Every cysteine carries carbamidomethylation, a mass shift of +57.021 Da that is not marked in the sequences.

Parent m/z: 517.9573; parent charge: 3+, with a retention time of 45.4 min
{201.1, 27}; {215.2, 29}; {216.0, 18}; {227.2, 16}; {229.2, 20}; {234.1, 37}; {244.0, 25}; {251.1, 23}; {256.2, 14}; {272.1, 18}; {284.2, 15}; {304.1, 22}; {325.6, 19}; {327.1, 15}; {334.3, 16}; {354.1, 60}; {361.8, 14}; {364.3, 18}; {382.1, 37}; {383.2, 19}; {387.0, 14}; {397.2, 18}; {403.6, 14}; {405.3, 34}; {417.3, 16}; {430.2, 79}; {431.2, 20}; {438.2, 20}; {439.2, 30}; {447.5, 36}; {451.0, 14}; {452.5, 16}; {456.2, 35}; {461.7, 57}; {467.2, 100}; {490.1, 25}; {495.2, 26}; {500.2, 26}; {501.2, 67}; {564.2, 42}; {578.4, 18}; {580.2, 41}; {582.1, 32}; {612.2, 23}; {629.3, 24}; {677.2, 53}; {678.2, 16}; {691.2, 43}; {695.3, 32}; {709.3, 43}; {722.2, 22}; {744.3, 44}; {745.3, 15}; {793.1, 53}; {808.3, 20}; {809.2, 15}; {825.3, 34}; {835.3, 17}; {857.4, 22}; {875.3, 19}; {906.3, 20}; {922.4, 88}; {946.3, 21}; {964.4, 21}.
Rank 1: MIHLSILDQAPVSK [very strong]
Formula: C69H118N18O20S
Bonds covered: 9 of 13
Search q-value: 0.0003
Source protein: Uncharacterized protein YceB (yceB, O34504)
Protein's organism: Bacillus subtilis
Precursor neutral mass: 1550.850 Da
Peak assignments:
234.1  y2
251.1  y5++
354.1  a3
382.1  b3
430.2  y4
431.2  y4 isotope
495.2  b4
501.2  y5
564.2  b5-H2O
582.1  b5
612.2  y6-NH3
629.3  y6
695.3  b6
744.3  y7
745.3  y7 isotope
857.4  y8

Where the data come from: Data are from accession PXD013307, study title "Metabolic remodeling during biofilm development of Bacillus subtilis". This sample is of Bacillus subtilis subsp. subtilis NCIB 3610 = ATCC 6051 = DSM 10 origin. Experimental condition: strain: NCIB 3610; material: pellicle biofilm cells; time: 28 h. Proteins were digested with trypsin. Note that fragmentation was by HCD. Fragment m/z values are accurate only to about 0.5.